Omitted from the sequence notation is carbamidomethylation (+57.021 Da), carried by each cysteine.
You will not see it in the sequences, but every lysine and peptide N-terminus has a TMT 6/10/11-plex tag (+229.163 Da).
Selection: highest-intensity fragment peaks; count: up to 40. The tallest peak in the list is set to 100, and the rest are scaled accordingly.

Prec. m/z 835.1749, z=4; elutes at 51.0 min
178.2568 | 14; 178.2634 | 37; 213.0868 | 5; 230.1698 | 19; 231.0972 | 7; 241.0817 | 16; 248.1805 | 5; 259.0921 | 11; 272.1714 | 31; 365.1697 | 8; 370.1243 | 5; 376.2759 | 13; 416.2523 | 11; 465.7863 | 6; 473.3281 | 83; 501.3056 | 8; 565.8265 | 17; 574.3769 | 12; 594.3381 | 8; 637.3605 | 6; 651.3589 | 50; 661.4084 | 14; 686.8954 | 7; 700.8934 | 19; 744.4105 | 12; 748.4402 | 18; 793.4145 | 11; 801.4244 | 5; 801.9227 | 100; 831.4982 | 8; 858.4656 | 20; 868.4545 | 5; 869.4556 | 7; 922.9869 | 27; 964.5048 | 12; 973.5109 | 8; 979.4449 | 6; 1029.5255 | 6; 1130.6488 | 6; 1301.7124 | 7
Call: EKDVAEGNVSDLETEEEEQSSTPK (0.99)
Modifications: only the fixed ones
Formula: C131[13C]12H232N31[15N]3O56
Monoisotopic mass: 3336.6665 Da
Cleavages seen: 17 of 23
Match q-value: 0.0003
Protein match: TELO2-interacting protein 1 homolog (Tti1, A0A8C2M9W0)
Species: Cricetulus griseus
Residues whose order the peaks leave open: E1-D3, E15-Q19
Peak annotations: y1 376.2759, y2 473.3281, y3 574.3769, y4 661.4084, y5 748.4402, b3 831.4982, b3++ 416.2523, b4++ 465.7863, b5++ 501.3056, b6 1130.6488, b6++ 565.8265, b7++ 594.3381, b8 1301.7124, b8++ 651.3589, b9++ 700.8934, b10++ 744.4105, b11++ 801.9227, b12++ 858.4656, b13++ 922.9869, b14++ 973.5109, b11-NH3++ 793.4145, b14-H2O++ 964.5048, b15-NH3++ 1029.5255, internal-ET-H2O 213.0868, internal-ET 231.0972, internal-EE-H2O 241.0817, internal-EE 259.0921, whole tag 230.1698

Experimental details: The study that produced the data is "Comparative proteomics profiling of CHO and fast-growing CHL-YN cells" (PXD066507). The sample is from Cricetulus griseus. RIPA lysis, DTT/iodoacetamide, SP3 cleanup, on-bead trypsin digestion, TMT10plex labelling, pooling, basic reversed-phase fractionation into 24 fractions; nanoLC C18 90 min gradient, Orbitrap Fusion Lumos, data-dependent top-15 HCD MS2. Experimental condition: tmt channels: CHO-K1-IgG cells, CHL-YN-IgG cells, lung tissue (triplicates); fraction: 23. Digested with trypsin. Fragmentation by HCD; spectra measured on Orbitrap Fusion Lumos.